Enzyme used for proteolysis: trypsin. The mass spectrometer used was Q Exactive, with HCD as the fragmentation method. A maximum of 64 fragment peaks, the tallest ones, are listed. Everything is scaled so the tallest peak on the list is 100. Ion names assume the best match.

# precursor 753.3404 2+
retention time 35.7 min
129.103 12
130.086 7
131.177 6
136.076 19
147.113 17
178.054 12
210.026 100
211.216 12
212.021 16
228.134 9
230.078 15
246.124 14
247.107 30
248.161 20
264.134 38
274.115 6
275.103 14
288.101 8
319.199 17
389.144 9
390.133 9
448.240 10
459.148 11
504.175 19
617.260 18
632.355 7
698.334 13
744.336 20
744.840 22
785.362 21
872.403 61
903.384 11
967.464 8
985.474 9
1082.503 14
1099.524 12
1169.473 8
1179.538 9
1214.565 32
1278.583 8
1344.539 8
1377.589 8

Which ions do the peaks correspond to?
147.113 = y1 +K, 248.161 = y2 +T, 319.199 = y3 +A, 448.240 = y4 +E, 698.334 = y6 +SY, 785.362 = y7 +S, 872.403 = y8 +S, 985.474 = y9 +L, 1099.524 = y10 +N, 1214.565 = y11 +D, 129.103 = y1-H2O, 130.086 = y1-NH3, 967.464 = y9-H2O, 1082.503 = y10-NH3, 274.115 = b2-H2O, 275.103 = b2-NH3, 389.144 = b3-H2O, 390.133 = b3-NH3, 504.175 = b4-NH3, 617.260 = b5-NH3, 1169.473 = b10-H2O, 264.134 = a2, 744.336 = prec-H2O^2, 744.840 = prec-NH3^2, 228.134 = NL internal, 230.078 = DN internal, 136.076 = imm(Y)

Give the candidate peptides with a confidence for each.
{"QYDNLSSSYEATK": "99%"}

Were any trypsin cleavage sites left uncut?
No missed cleavages.

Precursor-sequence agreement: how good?
The computed m/z is 753.3414; the error is therefore -1.3 ppm.